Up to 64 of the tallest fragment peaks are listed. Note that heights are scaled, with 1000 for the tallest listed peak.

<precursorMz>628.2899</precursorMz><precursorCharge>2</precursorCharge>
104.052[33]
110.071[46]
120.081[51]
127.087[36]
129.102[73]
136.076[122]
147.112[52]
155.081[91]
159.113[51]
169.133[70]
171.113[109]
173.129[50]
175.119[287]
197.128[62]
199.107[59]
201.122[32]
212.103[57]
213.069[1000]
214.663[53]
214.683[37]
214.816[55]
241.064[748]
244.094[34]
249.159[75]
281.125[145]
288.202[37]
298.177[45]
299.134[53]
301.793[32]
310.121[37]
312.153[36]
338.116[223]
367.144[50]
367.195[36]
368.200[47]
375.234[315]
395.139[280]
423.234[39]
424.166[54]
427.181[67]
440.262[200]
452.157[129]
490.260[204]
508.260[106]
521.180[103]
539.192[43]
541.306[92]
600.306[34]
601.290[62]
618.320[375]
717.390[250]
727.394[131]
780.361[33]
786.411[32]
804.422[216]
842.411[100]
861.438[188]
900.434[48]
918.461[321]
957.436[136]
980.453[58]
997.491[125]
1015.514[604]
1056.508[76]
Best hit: C[Pyro-carbamidomethyl]PPGGSVQDSLR (moderate, 75%)
Precursor neutral mass: 1254.565 Da
Fragment assignments:
internal PG-CO: 127.087
internal PG: 155.081
internal SL-CO: 173.129
y1: 175.119
internal SL: 201.122
internal PGG: 212.103
a2: 213.069
b2: 241.064
internal QD: 244.094
y2: 288.202
internal PGGS: 299.134
a3: 310.121
b3: 338.116
a4: 367.144
y3: 375.234
b4: 395.139
a5: 424.166
b5: 452.157
y4: 490.260
y10(2+): 508.260
b6-H2O: 521.180
b6: 539.192
y5-H2O: 600.306
y5-NH3: 601.290
y5: 618.320
y6: 717.390
y7-H2O: 786.411
y7: 804.422
y8: 861.438
y9: 918.461
y10: 1015.514

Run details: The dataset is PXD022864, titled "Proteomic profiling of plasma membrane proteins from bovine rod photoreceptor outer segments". The study covers Bos taurus and Mus musculus. Conditions of this sample: material: retina serial section; section number: 3. The proteins underwent trypsin digestion. Spectra were recorded on Q Exactive HF using HCD fragmentation.